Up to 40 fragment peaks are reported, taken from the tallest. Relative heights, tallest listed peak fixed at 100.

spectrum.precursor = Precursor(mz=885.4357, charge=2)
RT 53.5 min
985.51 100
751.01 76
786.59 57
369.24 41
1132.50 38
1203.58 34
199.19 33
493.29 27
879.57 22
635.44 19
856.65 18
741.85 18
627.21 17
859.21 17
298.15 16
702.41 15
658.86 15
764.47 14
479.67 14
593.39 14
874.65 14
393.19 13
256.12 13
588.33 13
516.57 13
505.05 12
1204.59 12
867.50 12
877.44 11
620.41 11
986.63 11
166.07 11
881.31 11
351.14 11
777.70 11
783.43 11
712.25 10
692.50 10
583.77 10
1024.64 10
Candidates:
- VVAPSIAFPENHDMSR [99%]
PTMs: none
Precursor error: +0.1 ppm
Share of listed intensity explained: 59%
Bonds covered: 8 of 15
Taxon: Methylorubrum extorquens
Precursor neutral mass: 1768.857 Da
Labelled peaks: y3 at 393.19; y8 at 985.51; y8^2 at 493.29; y9 at 1132.50; y10 at 1203.58; y11^2 at 658.86; y12^2 at 702.41; y13^2 at 751.01; y14^2 at 786.59; b2 at 199.19; y5-H2O at 627.21; y10-H2O^2 at 593.39; y13-H2O^2 at 741.85; b7-H2O at 620.41; y8+i at 986.63; y10+i at 1204.59

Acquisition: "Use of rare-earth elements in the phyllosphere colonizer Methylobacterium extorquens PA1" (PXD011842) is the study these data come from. The sample comes from Methylorubrum extorquens PA1. Sample conditions: strain: PA1; material: bacterial cells. Proteolysis was carried out with trypsin. Instrument: Orbitrap Fusion, HCD. Fragments were measured at unit resolution, so match them within 0.5 m/z.